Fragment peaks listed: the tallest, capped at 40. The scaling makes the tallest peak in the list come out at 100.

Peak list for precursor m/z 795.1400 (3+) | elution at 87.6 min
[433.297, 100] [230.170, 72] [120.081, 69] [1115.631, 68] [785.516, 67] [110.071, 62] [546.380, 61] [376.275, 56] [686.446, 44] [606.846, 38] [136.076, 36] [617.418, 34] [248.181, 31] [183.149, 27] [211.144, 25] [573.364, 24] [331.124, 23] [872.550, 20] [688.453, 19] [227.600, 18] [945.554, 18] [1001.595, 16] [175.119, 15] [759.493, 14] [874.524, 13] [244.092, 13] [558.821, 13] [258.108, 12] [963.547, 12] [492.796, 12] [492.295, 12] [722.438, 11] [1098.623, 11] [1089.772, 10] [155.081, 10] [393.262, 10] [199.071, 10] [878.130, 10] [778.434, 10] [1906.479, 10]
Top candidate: (tmt)-IVMLVSENPLLADAAALGK(tmt) 0.99
PTMs: a TMT 6/10/11-plex tag on the N-terminus and a TMT 6/10/11-plex tag on K19; Molecular formula: C102[13C]8H189N23[15N]2O30S; Calculated mass: 2382.3962 Da; Precursor error: +0.8 ppm; Explained intensity: 64%; Backbone bonds with an ion: 14 of 18; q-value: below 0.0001; Organism: Mus musculus; Measured neutral mass: 2382.398 Da; Order taken from the database: I1-M3, P9-L11
Annotated peaks:
| m/z | ion |
|---|---|
| 376.275 | y1 |
| 433.297 | y2 |
| 546.380 | y3 |
| 617.418 | y4 |
| 688.453 | y5 |
| 759.493 | y6 |
| 874.524 | y7 |
| 945.554 | y8 |
| 573.364 | b3 |
| 686.446 | b4 |
| 785.516 | b5 |
| 872.550 | b6 |
| 1001.595 | b7 |
| 1115.631 | b8 |
| 183.149 | int. PL-CO |
| 211.144 | int. PL |
| 244.092 | int. EN |
| 258.108 | int. ADA |
| 331.124 | int. SEN |
| 230.170 | whole tag |

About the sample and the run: Origin (species): Mus musculus. The sample: strain: C57BL/6N; sex: male and female mixed in TMT set. Proteins were subjected to digestion with trypsin. Instrument used: Orbitrap Exploris 240. Fragmentation used: HCD.